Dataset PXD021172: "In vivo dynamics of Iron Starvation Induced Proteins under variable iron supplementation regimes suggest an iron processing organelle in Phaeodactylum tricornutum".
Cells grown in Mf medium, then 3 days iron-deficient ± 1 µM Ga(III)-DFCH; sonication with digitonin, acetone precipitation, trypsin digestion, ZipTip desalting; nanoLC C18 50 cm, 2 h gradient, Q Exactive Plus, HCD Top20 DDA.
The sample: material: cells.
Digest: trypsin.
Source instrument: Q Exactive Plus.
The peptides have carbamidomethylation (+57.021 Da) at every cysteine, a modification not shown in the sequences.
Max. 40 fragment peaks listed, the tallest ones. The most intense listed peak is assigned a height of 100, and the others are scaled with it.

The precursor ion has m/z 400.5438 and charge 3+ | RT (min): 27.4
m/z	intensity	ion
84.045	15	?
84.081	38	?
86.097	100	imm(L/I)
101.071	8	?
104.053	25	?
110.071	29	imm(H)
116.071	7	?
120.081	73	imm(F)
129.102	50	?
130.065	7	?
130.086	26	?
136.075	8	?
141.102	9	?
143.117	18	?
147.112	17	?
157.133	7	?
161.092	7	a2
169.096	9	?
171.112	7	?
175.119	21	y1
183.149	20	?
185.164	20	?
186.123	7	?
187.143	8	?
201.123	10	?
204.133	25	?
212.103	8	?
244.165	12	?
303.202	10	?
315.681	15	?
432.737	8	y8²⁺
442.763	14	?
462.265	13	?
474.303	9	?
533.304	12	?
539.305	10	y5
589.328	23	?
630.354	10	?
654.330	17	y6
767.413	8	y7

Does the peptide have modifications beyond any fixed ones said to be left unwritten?
No, there is none to report.

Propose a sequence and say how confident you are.
TSFPIDGHAVR (prob. 99%)